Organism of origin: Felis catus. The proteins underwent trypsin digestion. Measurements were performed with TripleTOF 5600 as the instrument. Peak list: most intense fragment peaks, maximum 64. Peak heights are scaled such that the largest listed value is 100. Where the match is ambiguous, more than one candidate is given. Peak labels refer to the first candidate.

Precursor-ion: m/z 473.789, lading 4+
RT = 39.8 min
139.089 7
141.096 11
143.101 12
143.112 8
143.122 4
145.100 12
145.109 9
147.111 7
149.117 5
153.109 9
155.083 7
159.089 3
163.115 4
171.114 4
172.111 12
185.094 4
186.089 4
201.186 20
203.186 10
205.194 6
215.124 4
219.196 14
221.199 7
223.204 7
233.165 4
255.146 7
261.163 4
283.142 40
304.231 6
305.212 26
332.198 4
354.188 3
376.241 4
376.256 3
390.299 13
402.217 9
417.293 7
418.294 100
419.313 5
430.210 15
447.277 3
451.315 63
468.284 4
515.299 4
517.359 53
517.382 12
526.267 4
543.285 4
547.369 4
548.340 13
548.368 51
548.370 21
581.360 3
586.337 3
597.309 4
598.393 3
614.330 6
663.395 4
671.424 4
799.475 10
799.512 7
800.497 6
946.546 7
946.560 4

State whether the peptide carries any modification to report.
Yes. Modification list: an iTRAQ 8-plex tag on the N-terminus and an iTRAQ 8-plex tag on K12.

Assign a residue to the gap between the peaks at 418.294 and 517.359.
Delta = 99.065; match: valine (V) (residue mass 99.068).

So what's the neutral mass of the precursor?
Evaluating 4 × (m/z − 1.00728) gives 1891.127 Da.

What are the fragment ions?
y1 = 451.315, y2 = 548.370, y3 = 663.395, y3²⁺ = 332.198, b1 = 418.294, b2 = 517.359, b4 = 671.424, b6 = 946.560, a1 = 390.299, int. PGQFL = 543.285, int. PGQFLA = 614.330, tag ion = 305.212

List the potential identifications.
[+304.2054]-IVPGQFLAVDPK[+304.2054]
How sure: very high
Alternative assignments: -

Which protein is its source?
Splicing factor 3B subunit 3 (SF3B3, M3WBJ5), residues 115 to 126.

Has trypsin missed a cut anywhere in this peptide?
It has none.

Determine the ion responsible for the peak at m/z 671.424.
The peak at m/z 671.424 comes from b4, that is, the first 4 residues (IVPG), charge 1+.

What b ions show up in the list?
b1, b2, b4 and b6.